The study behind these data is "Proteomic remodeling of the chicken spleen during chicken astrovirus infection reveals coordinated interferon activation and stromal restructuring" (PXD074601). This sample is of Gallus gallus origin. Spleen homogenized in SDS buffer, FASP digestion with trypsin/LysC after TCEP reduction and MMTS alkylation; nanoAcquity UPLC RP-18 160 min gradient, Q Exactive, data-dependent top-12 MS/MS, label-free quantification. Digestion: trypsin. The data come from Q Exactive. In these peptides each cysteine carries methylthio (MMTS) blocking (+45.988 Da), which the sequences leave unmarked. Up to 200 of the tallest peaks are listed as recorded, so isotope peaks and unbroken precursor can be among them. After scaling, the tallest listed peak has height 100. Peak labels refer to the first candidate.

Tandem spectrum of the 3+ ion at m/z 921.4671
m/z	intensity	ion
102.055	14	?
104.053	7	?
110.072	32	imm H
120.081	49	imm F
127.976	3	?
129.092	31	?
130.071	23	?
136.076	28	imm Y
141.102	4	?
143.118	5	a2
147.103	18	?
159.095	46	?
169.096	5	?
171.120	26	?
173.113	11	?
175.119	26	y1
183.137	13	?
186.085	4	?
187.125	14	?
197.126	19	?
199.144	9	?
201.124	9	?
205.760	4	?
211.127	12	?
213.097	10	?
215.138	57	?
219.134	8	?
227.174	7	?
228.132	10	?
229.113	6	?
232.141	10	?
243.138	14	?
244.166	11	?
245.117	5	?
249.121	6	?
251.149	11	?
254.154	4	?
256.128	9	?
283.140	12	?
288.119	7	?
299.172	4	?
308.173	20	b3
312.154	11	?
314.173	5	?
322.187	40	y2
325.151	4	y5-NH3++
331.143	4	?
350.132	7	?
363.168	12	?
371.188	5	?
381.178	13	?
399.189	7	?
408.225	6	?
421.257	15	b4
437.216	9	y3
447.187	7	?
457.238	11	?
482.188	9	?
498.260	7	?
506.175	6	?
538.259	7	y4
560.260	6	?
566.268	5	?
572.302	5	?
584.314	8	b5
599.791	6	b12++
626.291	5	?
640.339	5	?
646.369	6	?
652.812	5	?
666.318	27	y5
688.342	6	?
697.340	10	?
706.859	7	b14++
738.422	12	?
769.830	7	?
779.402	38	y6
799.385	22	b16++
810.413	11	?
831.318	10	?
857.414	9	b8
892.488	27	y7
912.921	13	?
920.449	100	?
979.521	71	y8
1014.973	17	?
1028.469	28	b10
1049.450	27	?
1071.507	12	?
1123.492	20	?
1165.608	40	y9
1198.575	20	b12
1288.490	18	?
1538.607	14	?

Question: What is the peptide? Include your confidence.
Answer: GLHLYGTDGNIGLTNAWSIIQTDFR 0.99